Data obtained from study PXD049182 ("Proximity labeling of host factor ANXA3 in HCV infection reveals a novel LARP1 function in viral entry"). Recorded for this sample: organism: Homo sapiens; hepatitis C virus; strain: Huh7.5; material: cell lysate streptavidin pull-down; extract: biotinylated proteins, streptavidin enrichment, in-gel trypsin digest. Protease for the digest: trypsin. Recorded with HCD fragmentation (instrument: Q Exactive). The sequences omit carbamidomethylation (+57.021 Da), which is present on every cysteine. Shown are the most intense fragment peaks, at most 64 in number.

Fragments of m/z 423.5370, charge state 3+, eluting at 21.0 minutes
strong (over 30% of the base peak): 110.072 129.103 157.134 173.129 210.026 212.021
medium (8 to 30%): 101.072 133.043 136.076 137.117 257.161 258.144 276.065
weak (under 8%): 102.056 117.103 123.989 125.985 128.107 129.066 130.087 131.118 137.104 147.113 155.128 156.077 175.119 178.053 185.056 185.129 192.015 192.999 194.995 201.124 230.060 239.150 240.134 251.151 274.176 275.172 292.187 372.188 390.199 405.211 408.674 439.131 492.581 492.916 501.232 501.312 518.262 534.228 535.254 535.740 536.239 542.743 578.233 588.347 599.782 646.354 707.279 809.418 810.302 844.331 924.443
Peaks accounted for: 147.113: y1 | 275.172: y2 | 390.199: y3 | 518.262: y4 | 646.354: y5 | 809.418: y6 | 405.211: y6^2 | 924.443: y7 | 542.743: y8^2 | 185.129: b2 | 129.103: y1-H2O | 130.087: y1-NH3 | 257.161: y2-H2O | 258.144: y2-NH3 | 372.188: y3-H2O | 501.232: y4-NH3 | 534.228: y8-NH3^2 | 157.134: a2 | 101.072: Q immonium | 133.043: C(cam) immonium | 136.076: Y immonium
Putative IDs:
1. ALCDYKQDQK [confident, 99%]
Explained intensity: 29%; Cleavages seen: 8 of 9; Stretches of unproven order: A1-L2